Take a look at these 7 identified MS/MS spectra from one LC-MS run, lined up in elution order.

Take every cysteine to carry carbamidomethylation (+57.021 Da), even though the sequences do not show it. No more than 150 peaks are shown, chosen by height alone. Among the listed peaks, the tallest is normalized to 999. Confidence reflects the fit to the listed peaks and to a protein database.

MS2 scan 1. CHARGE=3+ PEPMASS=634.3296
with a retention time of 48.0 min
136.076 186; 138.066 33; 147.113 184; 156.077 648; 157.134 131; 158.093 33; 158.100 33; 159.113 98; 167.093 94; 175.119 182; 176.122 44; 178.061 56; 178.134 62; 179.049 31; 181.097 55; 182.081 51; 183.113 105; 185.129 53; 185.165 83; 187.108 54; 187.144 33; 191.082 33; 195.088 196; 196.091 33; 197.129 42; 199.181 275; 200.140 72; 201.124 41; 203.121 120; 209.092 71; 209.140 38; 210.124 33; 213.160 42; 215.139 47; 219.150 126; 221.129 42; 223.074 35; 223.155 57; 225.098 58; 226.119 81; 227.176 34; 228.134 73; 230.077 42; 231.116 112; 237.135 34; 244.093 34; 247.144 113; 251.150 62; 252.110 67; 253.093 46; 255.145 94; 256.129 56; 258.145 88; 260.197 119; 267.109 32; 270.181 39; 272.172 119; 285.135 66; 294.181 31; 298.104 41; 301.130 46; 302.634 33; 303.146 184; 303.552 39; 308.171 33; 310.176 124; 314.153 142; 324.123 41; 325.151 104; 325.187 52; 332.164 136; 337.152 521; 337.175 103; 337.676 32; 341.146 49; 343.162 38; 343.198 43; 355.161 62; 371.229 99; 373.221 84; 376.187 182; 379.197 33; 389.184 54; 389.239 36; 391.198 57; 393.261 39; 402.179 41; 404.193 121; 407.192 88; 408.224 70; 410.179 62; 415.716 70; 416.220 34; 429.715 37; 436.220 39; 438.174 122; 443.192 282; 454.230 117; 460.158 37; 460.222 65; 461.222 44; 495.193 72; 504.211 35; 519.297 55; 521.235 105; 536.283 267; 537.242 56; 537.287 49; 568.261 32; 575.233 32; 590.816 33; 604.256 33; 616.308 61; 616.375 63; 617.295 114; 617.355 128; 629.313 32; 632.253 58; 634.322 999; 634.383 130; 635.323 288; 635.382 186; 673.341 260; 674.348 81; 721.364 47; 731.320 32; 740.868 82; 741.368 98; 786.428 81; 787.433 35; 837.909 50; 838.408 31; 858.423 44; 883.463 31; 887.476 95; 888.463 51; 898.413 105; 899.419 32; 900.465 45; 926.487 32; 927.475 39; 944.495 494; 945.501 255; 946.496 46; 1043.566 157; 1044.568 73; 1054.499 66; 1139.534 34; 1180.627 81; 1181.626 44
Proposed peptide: LIGHGQDHVGTLHYTPR (prob. 99%)
Theoretical neutral mass: 1899.9704 Da
Error: -1.8 ppm
Cleavages seen: 12 of 16
Explained peaks: 175.119 y1, 272.172 y2, 373.221 y3, 536.283 y4, 673.341 y5, 337.175 y5++, 786.428 y6, 887.476 y7, 944.495 y8, 1043.566 y9, 1180.627 y10, 590.816 y10++, 740.868 y13++, 837.909 y15++, 227.176 b2, 721.364 b7, 858.423 b8, 429.715 b8++, 158.093 y1-NH3, 255.145 y2-NH3, 926.487 y8-H2O, 927.475 y8-NH3, 199.181 a2, 252.110 GHG internal, 258.145 VGT internal, 308.171 IGH internal, 371.229 VGTL internal, 402.179 HYT internal, 438.174 HGQD internal, 136.076 imm(Y), 176.122 y1 M+1, 337.676 y5++ M+1, 537.287 y4 M+1, 674.348 y5 M+1, 741.368 y13++ M+1, 787.433 y6 M+1, 838.408 y15++ M+1, 945.501 y8 M+1, 946.496 y8 M+2, 1044.568 y9 M+1, 1181.626 y10 M+1

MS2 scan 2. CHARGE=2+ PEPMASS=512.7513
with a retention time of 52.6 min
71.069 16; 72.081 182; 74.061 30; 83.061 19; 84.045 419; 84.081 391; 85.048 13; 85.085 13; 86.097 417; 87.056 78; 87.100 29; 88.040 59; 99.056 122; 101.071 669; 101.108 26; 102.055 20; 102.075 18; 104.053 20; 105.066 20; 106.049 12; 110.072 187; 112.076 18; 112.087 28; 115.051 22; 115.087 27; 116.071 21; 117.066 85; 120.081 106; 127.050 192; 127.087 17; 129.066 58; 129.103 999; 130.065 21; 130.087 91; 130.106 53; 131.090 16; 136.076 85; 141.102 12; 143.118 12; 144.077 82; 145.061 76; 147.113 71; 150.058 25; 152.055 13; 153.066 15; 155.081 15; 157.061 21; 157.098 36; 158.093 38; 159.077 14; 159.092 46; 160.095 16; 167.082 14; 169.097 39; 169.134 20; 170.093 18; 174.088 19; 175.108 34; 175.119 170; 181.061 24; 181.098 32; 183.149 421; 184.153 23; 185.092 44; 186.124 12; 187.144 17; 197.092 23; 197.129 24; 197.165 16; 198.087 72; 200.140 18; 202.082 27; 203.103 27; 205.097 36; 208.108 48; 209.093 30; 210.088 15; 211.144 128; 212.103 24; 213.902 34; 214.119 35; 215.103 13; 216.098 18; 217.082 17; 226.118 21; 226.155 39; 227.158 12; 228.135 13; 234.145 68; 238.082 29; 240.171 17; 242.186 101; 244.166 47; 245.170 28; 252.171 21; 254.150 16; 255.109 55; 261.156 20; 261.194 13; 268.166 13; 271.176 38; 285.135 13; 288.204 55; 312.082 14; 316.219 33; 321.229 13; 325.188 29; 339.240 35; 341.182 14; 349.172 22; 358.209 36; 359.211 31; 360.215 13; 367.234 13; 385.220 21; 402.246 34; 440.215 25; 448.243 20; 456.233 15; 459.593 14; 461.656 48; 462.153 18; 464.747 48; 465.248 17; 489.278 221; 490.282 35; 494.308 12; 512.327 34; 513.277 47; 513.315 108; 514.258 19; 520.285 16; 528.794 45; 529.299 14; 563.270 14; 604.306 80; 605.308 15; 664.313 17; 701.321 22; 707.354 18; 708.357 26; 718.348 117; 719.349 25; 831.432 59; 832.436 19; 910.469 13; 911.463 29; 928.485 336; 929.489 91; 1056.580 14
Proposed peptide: VNFTDVDSK (prob. 90%)
Theoretical neutral mass: 1023.4873 Da
Error: +0.7 ppm
Cleavages seen: 7 of 8
Explained peaks: 147.113 y1, 234.145 y2, 349.172 y3, 448.243 y4, 563.270 y5, 664.313 y6, 214.119 b2, 129.103 y1-H2O, 130.087 y1-NH3, 197.092 b2-NH3, 186.124 a2, 72.081 imm(V), 74.061 imm(T), 84.081 imm(K-NH3), 87.056 imm(N), 88.040 imm(D), 101.108 imm(K), 120.081 imm(F), 85.085 imm(K-NH3) M+1, 130.106 y1-H2O M+1, 131.090 y1-NH3 M+1
Probable co-eluting peptide: GSQPLKPLNDSNLR (3+, m/z 513.61): 145.061 b2, 175.119 y1, 288.204 y2, 402.246 y3, 489.278 y4, 604.306 y5, 718.348 y6, 831.432 y7, 928.485 y8, 1056.580 y9

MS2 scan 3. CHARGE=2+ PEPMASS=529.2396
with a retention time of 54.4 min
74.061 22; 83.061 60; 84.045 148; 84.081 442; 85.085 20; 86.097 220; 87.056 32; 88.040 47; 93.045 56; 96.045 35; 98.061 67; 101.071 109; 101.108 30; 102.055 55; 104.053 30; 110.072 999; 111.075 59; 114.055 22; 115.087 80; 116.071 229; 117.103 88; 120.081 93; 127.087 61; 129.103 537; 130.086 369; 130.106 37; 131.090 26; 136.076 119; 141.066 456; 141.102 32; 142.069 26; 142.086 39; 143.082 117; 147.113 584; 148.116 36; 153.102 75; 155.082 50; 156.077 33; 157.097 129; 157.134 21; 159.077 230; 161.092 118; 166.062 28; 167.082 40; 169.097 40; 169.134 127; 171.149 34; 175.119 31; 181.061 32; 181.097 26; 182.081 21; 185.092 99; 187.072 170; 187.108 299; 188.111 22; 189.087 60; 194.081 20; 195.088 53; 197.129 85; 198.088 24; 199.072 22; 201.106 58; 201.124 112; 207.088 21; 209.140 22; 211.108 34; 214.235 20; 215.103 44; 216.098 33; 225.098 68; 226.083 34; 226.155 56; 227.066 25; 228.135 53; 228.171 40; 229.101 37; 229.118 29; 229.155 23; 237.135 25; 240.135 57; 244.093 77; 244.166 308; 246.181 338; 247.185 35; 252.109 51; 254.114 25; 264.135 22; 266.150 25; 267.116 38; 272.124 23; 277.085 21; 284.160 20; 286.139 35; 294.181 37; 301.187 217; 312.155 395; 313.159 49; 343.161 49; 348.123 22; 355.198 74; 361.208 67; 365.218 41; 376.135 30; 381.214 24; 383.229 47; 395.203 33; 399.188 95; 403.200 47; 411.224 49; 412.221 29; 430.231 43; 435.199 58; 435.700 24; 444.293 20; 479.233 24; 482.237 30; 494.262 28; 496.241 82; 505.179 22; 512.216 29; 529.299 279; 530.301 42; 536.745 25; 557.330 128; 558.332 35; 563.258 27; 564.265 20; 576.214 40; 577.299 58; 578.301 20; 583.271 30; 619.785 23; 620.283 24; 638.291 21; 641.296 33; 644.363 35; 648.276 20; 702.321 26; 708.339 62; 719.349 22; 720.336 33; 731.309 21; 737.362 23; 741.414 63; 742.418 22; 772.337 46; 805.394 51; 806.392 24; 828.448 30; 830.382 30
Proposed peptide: STPMM[Oxidation]EAFK (prob. 85%)
Theoretical neutral mass: 1056.4620 Da
Error: +2.5 ppm
Cleavages seen: 7 of 8
Explained peaks: 147.113 y1, 294.181 y2, 365.218 y3, 494.262 y4, 641.296 y5, 772.337 y6, 435.199 y7++, 189.087 b2, 286.139 b3, 129.103 y1-H2O, 130.086 y1-NH3, 577.299 y5-CH4SO, 708.339 y6-CH4SO, 805.394 y7-CH4SO, 403.200 y7-CH4SO++, 161.092 a2, 74.061 imm(T), 84.045 imm(E-H2O), 84.081 imm(K-NH3), 101.108 imm(K), 102.055 imm(E), 104.053 imm(M), 120.081 imm(F), 85.085 imm(K-NH3) M+1, 130.106 y1-H2O M+1, 131.090 y1-NH3 M+1, 148.116 y1 M+1, 435.700 y7++ M+1, 578.301 y5-CH4SO M+1, 806.392 y7-CH4SO M+1

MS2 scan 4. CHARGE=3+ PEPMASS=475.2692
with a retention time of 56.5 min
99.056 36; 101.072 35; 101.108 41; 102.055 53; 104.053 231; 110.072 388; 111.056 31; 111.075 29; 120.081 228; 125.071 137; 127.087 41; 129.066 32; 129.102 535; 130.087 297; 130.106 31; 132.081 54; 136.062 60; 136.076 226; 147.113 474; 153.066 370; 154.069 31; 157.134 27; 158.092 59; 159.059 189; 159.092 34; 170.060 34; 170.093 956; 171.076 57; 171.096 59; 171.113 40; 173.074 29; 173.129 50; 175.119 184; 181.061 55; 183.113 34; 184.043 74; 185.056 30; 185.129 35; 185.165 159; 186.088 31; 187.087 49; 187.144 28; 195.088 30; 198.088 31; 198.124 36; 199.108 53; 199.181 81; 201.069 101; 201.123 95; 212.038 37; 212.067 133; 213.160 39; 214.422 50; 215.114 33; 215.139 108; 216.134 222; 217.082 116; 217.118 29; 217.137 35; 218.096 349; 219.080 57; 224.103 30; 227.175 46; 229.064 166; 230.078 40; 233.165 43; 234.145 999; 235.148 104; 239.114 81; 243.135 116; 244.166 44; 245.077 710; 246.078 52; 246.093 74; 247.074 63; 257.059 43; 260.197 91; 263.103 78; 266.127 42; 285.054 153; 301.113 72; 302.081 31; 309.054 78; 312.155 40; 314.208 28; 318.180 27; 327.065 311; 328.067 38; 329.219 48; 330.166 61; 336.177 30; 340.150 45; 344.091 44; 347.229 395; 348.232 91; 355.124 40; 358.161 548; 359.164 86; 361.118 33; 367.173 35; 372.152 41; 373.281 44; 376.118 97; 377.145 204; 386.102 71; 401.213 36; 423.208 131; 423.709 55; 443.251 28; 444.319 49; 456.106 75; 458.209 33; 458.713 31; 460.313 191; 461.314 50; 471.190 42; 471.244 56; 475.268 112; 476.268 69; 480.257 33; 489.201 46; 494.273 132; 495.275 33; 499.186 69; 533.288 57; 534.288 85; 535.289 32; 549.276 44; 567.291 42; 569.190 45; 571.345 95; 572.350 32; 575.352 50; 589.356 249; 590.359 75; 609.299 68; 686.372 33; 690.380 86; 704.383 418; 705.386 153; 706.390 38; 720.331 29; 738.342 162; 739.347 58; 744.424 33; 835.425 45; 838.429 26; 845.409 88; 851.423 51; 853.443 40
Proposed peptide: LTHQSIDNAALLK (prob. 90%)
Theoretical neutral mass: 1422.7831 Da
Error: +1.9 ppm
Cleavages seen: 8 of 12
Explained peaks: 147.113 y1, 260.197 y2, 373.281 y3, 187.144 y3++, 444.319 y4, 744.424 y7, 215.139 b2, 480.257 b4, 567.291 b5, 129.102 y1-H2O, 130.087 y1-NH3, 549.276 b5-H2O, 475.268 precursor+++, 101.072 imm(Q), 101.108 imm(K), 110.072 imm(H), 111.075 imm(H) M+1, 130.106 y1-H2O M+1

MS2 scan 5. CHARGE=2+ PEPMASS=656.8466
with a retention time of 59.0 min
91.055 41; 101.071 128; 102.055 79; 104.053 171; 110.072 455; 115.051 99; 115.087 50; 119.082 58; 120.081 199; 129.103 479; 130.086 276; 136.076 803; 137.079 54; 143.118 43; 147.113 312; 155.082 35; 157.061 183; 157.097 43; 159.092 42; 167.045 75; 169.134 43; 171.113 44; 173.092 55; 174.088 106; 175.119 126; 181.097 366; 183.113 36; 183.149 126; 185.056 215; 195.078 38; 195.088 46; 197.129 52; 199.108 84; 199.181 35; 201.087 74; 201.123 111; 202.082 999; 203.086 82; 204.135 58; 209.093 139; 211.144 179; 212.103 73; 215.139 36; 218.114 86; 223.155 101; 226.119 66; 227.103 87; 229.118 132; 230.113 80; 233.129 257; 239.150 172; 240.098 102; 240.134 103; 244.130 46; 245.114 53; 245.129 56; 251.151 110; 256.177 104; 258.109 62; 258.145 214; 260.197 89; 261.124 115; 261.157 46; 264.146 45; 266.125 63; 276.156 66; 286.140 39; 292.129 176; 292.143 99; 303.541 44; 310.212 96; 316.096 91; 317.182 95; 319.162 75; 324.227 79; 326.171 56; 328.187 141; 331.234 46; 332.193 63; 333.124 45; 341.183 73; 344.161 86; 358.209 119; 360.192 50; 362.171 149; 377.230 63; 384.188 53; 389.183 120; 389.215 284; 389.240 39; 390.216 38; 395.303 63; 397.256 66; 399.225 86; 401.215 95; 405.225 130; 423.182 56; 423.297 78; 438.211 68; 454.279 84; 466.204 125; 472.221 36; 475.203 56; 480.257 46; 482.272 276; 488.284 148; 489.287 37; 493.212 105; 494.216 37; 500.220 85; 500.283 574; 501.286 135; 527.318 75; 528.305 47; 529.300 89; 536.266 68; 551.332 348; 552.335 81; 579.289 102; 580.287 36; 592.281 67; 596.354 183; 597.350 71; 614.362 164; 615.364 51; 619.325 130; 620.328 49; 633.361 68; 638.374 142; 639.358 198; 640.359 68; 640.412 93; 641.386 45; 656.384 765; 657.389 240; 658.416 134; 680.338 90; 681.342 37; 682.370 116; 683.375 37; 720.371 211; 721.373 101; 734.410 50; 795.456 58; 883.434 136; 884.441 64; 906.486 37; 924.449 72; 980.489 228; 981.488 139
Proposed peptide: AEGAHITPFIEK (prob. 99%)
Theoretical neutral mass: 1311.6823 Da
Error: -2.8 ppm
Cleavages seen: 8 of 11
Explained peaks: 147.113 y1, 276.156 y2, 389.240 y3, 633.361 y5, 734.410 y6, 528.305 y9++, 201.087 b2, 258.109 b3, 466.204 b5, 579.289 b6, 680.338 b7, 924.449 b9, 129.103 y1-H2O, 130.086 y1-NH3, 258.145 y2-H2O, 240.098 b3-H2O, 173.092 a2, 230.113 a3, 438.211 a5, 102.055 imm(E), 110.072 imm(H), 120.081 imm(F), 580.287 b6 M+1, 681.342 b7 M+1

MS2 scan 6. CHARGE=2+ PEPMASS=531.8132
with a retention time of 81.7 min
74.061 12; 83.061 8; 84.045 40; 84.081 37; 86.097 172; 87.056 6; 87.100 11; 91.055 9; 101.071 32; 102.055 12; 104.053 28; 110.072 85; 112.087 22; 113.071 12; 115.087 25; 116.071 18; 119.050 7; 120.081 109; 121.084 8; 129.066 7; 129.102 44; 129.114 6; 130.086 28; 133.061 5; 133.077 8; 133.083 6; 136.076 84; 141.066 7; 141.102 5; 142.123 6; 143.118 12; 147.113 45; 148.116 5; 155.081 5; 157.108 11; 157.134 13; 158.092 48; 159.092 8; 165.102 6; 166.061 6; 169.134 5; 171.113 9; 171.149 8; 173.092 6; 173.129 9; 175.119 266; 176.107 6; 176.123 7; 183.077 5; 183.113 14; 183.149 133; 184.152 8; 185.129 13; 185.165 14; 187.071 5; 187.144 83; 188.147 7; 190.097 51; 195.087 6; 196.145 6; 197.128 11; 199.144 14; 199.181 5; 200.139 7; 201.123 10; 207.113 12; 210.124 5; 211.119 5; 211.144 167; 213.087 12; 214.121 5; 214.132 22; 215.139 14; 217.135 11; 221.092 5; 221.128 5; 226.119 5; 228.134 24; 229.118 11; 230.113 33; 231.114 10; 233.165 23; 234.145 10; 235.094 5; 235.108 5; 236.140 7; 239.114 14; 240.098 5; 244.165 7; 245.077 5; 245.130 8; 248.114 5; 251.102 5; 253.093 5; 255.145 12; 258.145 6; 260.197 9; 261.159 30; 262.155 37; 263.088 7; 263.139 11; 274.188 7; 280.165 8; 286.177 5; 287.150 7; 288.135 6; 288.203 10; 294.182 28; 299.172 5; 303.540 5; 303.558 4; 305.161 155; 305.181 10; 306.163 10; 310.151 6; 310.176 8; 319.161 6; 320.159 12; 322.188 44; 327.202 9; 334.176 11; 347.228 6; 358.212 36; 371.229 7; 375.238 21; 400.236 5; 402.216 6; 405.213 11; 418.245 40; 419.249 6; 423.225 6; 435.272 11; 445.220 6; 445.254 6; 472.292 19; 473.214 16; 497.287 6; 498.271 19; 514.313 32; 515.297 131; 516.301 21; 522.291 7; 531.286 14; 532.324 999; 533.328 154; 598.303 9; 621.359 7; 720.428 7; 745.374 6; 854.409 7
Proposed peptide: TIQVVVEFK (prob. 99%)
Theoretical neutral mass: 1061.6121 Da
Error: -0.2 ppm
Cleavages seen: 7 of 8
Explained peaks: 147.113 y1, 294.182 y2, 423.225 y3, 522.291 y4, 621.359 y5, 720.428 y6, 215.139 b2, 129.102 y1-H2O, 130.086 y1-NH3, 405.213 y3-H2O, 197.128 b2-H2O, 74.061 a1, 187.144 a2, 84.045 imm(E-H2O), 84.081 imm(K-NH3), 86.097 imm(L/I), 101.071 imm(Q), 102.055 imm(E), 120.081 imm(F), 87.100 imm(L/I) M+1, 121.084 imm(F) M+1, 148.116 y1 M+1, 188.147 a2 M+1

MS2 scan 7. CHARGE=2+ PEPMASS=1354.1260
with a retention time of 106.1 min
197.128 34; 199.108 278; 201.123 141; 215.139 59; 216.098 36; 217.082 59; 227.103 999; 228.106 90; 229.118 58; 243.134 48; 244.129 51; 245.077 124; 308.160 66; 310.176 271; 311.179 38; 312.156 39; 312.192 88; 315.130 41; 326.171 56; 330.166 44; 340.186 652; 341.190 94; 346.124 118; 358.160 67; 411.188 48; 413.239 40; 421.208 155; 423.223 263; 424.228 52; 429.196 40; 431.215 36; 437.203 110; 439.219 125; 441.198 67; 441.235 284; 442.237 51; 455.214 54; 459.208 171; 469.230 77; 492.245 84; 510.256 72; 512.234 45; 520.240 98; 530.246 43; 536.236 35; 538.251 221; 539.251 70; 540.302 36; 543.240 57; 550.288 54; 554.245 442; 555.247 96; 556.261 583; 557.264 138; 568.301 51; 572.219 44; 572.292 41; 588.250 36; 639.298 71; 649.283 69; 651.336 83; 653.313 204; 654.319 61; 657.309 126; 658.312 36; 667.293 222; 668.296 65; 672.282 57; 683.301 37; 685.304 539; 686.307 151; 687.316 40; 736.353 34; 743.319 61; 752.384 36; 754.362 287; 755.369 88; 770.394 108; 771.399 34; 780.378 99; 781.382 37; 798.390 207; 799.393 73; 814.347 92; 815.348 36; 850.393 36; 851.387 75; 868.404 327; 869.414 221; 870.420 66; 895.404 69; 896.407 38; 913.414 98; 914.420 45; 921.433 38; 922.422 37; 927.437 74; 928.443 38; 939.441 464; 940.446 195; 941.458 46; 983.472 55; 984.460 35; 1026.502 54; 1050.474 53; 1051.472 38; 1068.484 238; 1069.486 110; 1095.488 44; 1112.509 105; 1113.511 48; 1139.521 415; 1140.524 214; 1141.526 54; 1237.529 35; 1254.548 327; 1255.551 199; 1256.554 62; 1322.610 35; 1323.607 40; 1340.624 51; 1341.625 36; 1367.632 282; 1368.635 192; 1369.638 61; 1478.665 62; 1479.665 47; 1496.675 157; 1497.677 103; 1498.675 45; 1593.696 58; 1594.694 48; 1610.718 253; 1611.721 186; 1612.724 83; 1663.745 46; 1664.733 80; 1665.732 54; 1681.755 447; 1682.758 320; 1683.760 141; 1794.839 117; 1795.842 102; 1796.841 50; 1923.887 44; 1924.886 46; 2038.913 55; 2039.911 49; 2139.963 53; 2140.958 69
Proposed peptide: EVPELTDEIANELDAEANTVDEYK (prob. 99%)
Theoretical neutral mass: 2706.2396 Da
Error: -0.8 ppm
Cleavages seen: 21 of 23
Explained peaks: 310.176 y2, 439.219 y3, 554.245 y4, 653.313 y5, 754.362 y6, 868.404 y7, 939.441 y8, 1068.484 y9, 1139.521 y10, 1254.548 y11, 1367.632 y12, 1496.675 y13, 1610.718 y14, 1681.755 y15, 1794.839 y16, 1923.887 y17, 2038.913 y18, 2139.963 y19, 229.118 b2, 326.171 b3, 455.214 b4, 568.301 b5, 913.414 b8, 1026.502 b9, 1340.624 b12, 421.208 y3-H2O, 536.236 y4-H2O, 736.353 y6-H2O, 850.393 y7-H2O, 921.433 y8-H2O, 922.422 y8-NH3, 1050.474 y9-H2O, 1237.529 y11-NH3, 1478.665 y13-H2O, 1593.696 y14-NH3, 1663.745 y15-H2O, 1664.733 y15-NH3, 308.160 b3-H2O, 437.203 b4-H2O, 550.288 b5-H2O, 651.336 b6-H2O, 895.404 b8-H2O, 1322.610 b12-H2O, 201.123 a2, 540.302 a5, 197.128 VP internal, 199.108 PE-CO internal, 215.139 LT internal, 216.098 NT internal, 217.082 TD internal, 227.103 PE internal, 243.134 EL internal, 245.077 DE internal, 312.156 LTD-H2O internal, 315.130 ANE internal, 330.166 LTD internal, 340.186 PEL internal, 346.124 TDE internal, 358.160 DEI internal, 429.196 DEIA internal, 441.235 PELT internal, 459.208 ELTD internal, 556.261 PELTD internal, 685.304 PELTDE internal, 228.106 PE internal M+1, 311.179 y2 M+1, 341.190 PEL internal M+1, 442.237 PELT internal M+1, 555.247 y4 M+1, 557.264 PELTD internal M+1, 654.319 y5 M+1, 686.307 PELTDE internal M+1, 687.316 PELTDE internal M+2, 755.369 y6 M+1, 869.414 y7 M+1, 870.420 y7 M+2, 896.407 b8-H2O M+1, 914.420 b8 M+1, 940.446 y8 M+1, 1051.472 y9-H2O M+1, 1069.486 y9 M+1, 1140.524 y10 M+1, 1141.526 y10 M+2, 1255.551 y11 M+1, 1256.554 y11 M+2, 1323.607 b12-H2O M+1, 1341.625 b12 M+1, 1368.635 y12 M+1, 1369.638 y12 M+2, 1479.665 y13-H2O M+1, 1497.677 y13 M+1, 1498.675 y13 M+2, 1594.694 y14-NH3 M+1, 1611.721 y14 M+1, 1612.724 y14 M+2, 1665.732 y15-NH3 M+1, 1682.758 y15 M+1, 1683.760 y15 M+2, 1795.842 y16 M+1, 1796.841 y16 M+2, 1924.886 y17 M+1, 2039.911 y18 M+1, 2140.958 y19 M+1

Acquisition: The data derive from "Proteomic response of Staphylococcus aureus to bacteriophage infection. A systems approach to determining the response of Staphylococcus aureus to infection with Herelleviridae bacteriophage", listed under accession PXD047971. The biological material was derived from Staphylococcus aureus. Recorded for this sample: strain: SA191REV (sequence type 239); material: cells; medium: LB. Protease for the digest: trypsin. Measured on Q Exactive HF.